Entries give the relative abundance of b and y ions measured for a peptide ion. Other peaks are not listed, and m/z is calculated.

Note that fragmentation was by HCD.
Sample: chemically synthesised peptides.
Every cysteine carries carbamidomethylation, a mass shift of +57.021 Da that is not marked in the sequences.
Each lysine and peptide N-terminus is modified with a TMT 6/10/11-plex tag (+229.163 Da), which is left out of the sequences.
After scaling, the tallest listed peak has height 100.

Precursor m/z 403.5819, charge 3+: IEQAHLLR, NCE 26
175.119;21 = y1
269.677;73 = y4^2+
288.203;30 = y2
305.195;15 = y5^2+
343.254;16 = b1
369.224;3 = y6^2+
401.287;100 = y3
404.729;35 = b5^2+
433.746;4 = y7^2+
461.271;10 = b6^2+
472.297;53 = b2
517.813;3 = b7^2+
538.346;70 = y4
600.355;61 = b3
609.383;22 = y5
671.393;68 = b4
737.442;4 = y6
808.451;2 = b5
866.484;7 = y7

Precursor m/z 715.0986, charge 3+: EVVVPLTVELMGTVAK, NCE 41
359.213;3 = b1
376.276;19 = y1
447.313;40 = y2
458.281;8 = b2
546.381;11 = y3
557.350;29 = b3
647.429;8 = y4
656.418;100 = b4
704.450;23 = y5
753.471;2 = b5
835.491;9 = y6
866.555;17 = b6
948.575;3 = y7
967.603;12 = b7
1066.671;1 = b8
1195.714;6 = b9

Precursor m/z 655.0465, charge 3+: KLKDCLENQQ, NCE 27
147.076;49 = y1
275.135;11 = y2
294.218;6 = b1^2+
389.178;11 = y3
518.221;4 = y4
529.389;8 = b3^2+
586.902;100 = b4^2+
666.917;8 = b5^2+
723.459;15 = b6^2+
787.981;43 = b7^2+
791.335;11 = y6
845.002;42 = b8^2+
909.032;57 = b9^2+

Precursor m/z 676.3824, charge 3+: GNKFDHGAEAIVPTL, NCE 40
132.102;5 = y1
233.150;33 = y2
287.192;2 = b1
330.202;44 = y3
379.750;2 = b3^2+
401.235;2 = b2
453.284;4 = b4^2+
510.798;100 = b5^2+
579.327;21 = b6^2+
607.838;28 = b7^2+
643.356;29 = b8^2+
707.878;79 = b9^2+
743.396;43 = b10^2+
758.492;1 = b3
799.938;3 = b11^2+
905.561;1 = b4
1020.588;7 = b5